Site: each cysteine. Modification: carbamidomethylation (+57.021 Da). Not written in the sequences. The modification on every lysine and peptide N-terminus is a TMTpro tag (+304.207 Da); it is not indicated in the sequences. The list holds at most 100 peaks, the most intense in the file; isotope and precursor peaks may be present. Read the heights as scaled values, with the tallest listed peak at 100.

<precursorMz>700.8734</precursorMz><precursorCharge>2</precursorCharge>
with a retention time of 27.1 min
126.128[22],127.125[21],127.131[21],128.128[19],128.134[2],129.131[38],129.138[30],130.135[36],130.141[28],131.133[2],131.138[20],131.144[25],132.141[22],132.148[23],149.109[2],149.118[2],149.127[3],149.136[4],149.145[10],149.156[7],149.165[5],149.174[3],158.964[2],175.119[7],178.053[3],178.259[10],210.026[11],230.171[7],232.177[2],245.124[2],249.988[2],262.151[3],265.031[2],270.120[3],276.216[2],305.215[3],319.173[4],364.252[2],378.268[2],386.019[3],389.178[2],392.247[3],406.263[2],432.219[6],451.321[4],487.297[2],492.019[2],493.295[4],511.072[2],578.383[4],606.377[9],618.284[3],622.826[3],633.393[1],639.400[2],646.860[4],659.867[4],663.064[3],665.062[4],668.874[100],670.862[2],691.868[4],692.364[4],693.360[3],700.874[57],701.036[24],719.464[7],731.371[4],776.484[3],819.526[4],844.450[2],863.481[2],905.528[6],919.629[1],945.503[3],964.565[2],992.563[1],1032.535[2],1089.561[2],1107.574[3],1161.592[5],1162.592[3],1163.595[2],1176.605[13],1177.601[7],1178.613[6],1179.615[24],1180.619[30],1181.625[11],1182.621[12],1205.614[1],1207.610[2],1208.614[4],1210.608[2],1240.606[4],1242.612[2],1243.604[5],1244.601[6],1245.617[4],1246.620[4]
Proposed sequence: STIIGESM(ox)SR (confidence 90%)
Mods: oxidation on M8
Formula: C51[13C]7H102N14[15N]2O21S
Theoretical neutral mass: 1399.7302 Da
Backbone bonds with an ion: 9 of 9
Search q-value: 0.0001
Source protein: Arginine--tRNA ligase, cytoplasmic (Rars1, Q9D0I9)
Protein positions: 214-223
Residues whose order the peaks leave open: none
Peak labels: 126.128 reporter ion; 127.125 reporter ion; 127.131 reporter ion; 128.128 reporter ion; 128.134 reporter ion; 129.131 reporter ion; 129.138 reporter ion; 130.135 reporter ion; 130.141 reporter ion; 131.133 reporter ion; 131.138 reporter ion; 131.144 reporter ion; 132.141 reporter ion; 132.148 reporter ion; 175.119 y1; 245.124 y2-17; 262.151 y2; 305.215 cleaved tag; 364.252 a1; 389.178 y7-18^2; 392.247 b1; 432.219 y4-64; 493.295 b2; 578.383 a3; 606.377 b3; 618.284 y6-64; 668.874 p-64^2; 691.868 p-18^2; 692.364 p-17^2; 700.874 p^2; 719.464 b4; 731.371 y7-64; 776.484 b5; 844.450 y8-64; 905.528 b6; 945.503 y9-64; 964.565 a7; 992.563 b7; 1208.614 b9-18

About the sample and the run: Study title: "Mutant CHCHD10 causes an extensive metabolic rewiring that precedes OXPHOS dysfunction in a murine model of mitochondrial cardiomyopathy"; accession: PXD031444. Source organism: Mus musculus. The sample: material: heart. The proteins were cleaved with trypsin. Instrument: Orbitrap Fusion Lumos; fragmentation: HCD.